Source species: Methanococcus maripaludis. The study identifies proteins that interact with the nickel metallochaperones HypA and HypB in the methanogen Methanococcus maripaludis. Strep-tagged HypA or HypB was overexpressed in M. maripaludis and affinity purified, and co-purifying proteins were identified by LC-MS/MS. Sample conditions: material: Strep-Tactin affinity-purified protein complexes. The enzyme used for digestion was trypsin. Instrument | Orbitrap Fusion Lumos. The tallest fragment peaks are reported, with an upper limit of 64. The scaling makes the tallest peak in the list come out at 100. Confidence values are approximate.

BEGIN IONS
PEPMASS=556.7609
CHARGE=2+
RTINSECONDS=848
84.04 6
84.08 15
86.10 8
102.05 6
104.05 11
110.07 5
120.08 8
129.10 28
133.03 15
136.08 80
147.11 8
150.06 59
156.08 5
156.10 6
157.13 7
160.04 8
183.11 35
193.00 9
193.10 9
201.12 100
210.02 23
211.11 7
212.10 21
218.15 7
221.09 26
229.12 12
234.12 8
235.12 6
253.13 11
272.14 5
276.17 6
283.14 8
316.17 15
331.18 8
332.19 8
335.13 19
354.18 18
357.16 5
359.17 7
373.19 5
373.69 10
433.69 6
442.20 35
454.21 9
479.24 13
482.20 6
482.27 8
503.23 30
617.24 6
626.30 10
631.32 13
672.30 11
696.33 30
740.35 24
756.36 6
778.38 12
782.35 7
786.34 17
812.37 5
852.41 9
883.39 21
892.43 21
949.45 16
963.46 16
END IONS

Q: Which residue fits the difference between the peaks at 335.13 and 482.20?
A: The observed gap, 147.07, agrees with the residue mass of phenylalanine (F), 147.07.

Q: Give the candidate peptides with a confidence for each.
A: YGNFKPAGGAM
Reliability: secure

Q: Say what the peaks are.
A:
| m/z | ion |
|---|---|
| 150.06 | y1+ |
| 503.23 | y6+ |
| 631.32 | y7+ |
| 949.45 | y10+ |
| 221.09 | b2+ |
| 335.13 | b3+ |
| 482.20 | b4+ |
| 354.18 | b6++ |
| 778.38 | b7+ |
| 892.43 | b9+ |
| 963.46 | b10+ |
| 193.10 | a2+ |
| 454.21 | a4+ |
| 283.14 | internal PAGG |
| 84.08 | imm K-NH3 |
| 104.05 | imm M |
| 120.08 | imm F |
| 136.08 | imm Y |

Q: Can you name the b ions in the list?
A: b2, b3, b4, b6, b7, b9 and b10.

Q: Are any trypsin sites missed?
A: The peptide contains none.